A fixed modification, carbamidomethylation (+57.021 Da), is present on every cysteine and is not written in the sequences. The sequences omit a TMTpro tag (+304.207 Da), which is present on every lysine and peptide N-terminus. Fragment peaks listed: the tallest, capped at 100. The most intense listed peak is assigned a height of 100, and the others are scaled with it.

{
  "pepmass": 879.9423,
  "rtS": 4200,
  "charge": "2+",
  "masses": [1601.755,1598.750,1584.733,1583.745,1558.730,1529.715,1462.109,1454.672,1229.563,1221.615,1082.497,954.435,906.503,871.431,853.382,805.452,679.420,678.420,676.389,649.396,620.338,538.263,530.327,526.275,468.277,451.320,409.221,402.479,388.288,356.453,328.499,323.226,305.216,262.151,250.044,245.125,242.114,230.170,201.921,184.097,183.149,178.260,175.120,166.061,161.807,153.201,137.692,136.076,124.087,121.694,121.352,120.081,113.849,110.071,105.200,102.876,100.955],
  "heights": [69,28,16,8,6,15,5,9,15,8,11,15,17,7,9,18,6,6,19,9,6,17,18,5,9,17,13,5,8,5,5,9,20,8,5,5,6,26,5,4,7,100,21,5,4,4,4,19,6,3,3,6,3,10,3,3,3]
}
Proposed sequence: PQFQTWEEFSR
ID confidence: confident
Close rivals: nothing close
Modifications: only the fixed ones
Elemental formula: C75[13C]7H116N18[15N]2O23
Calculated monoisotopic mass: 1757.8698 Da
Precursor error: +0.2 ppm
Share of listed intensity explained: 31%
Cleavages seen: 8 of 10
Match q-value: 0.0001
Organism: Mus musculus
Peaks accounted for: F immonium (120.081); y(1) (175.120); y(2)-17 (245.125); y(2) (262.151); intact tag (305.216); y(3) (409.221); b(2) (530.327); y(4) (538.263); a(3) (649.396); b(4) (805.452); y(6) (853.382); precursor-17(2+) (871.431); b(5) (906.503); y(7) (954.435); y(8) (1082.497); b(7) (1221.615); y(9) (1229.563)

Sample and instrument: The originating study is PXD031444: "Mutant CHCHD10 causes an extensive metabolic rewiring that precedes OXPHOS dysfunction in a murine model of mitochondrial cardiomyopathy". The sample was obtained from Mus musculus. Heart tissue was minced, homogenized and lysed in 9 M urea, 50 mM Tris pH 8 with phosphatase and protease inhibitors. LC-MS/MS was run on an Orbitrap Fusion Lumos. Experimental condition: material: heart. Proteins were subjected to digestion with trypsin. Spectra were recorded on Orbitrap Fusion Lumos using HCD fragmentation.